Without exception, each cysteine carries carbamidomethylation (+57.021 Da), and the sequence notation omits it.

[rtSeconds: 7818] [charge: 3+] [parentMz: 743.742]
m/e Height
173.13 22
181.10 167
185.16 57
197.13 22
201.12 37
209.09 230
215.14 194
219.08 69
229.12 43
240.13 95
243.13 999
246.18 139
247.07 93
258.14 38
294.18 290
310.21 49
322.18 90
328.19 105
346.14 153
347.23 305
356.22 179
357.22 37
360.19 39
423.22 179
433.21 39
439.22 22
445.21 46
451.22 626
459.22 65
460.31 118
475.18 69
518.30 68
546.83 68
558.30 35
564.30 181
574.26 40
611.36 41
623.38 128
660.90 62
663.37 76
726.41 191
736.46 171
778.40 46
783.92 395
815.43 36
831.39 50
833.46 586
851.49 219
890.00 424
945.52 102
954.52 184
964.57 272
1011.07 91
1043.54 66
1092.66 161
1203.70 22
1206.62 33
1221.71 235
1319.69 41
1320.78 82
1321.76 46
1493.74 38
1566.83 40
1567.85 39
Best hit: [Gln->pyro-Glu]-QPLELVDMVEKLDLYITVK - 0.99
Chemical formula: C103H169N21O31S
Theoretical neutral mass: 2228.2014 Da
Matched intensity: 92%
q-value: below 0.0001
Protein match: Small ribosomal subunit protein uS9 (rpsI, P0A7X5)
Residues: 50-68
Organism: Escherichia coli
Order not fixed by the main ion series: Q1-P2, V18-K19
Peak annotations: internal TV-CO (173.13), a2 (181.10), internal IT-H2O (197.13), internal TV (201.12), b2 (209.09), internal IT (215.14), internal DM-CO (219.08), internal VE (229.12), internal EK-H2O (240.13), internal LE (243.13), y2 (246.18), internal DM (247.07), internal EK (258.14), a3 (294.18), b3 (322.18), internal LVD (328.19), internal VDM (346.14), y3 (347.23), internal LEL (356.22), internal VEK (357.22), a4 (423.22), b4-H2O (433.21), internal VDMV (445.21), b4 (451.22), y4 (460.31), internal DMVE (475.18), y9++ (546.83), b5 (564.30), y10++ (611.36), y5 (623.38), y11++ (660.90), b6 (663.37), y12++ (726.41), y6 (736.46), b7 (778.40), y13++ (783.92), y14++ (833.46), y7 (851.49), y15++ (890.00), y16-H2O++ (945.52), y16++ (954.52), y8 (964.57), y17++ (1011.07), y9 (1092.66), y10-H2O (1203.70), y10 (1221.71), y11 (1320.78), b13 (1493.74), y13 (1566.83)

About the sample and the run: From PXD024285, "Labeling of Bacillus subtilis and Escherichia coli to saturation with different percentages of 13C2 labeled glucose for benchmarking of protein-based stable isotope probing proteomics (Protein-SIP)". The study's record names Escherichia coli and Bacillus subtilis subsp. subtilis 6051-HGW. Digestion enzyme: trypsin. For these measurements the instrument was Q Exactive Plus and fragmentation was done by HCD.